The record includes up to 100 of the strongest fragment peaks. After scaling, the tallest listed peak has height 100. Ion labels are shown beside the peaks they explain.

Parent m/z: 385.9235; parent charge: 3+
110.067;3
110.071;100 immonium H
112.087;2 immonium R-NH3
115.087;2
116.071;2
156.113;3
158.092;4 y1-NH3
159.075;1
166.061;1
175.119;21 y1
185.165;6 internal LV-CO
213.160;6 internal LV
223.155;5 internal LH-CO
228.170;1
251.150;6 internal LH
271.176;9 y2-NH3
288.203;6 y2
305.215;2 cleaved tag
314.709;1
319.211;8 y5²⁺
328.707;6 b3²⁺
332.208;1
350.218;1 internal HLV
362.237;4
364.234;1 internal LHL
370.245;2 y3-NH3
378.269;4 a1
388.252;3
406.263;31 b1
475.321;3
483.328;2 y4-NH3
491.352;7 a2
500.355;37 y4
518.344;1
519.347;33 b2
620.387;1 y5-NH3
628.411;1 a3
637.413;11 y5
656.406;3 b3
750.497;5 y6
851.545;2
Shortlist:
1) [TMTpro]-TLHLVLR (confident)
Modified residues: a TMTpro tag on the N-terminus | Calculated monoisotopic mass: 1154.7460 Da | Intensity explained: 92% | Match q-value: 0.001 | Cleavage: one end was not made by the enzyme | Residues whose order the peaks leave open: L4-V5

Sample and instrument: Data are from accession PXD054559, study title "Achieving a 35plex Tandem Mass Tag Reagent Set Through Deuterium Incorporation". Sample organism: Homo sapiens. The digesting enzyme was trypsin. Peptide fragmentation: HCD.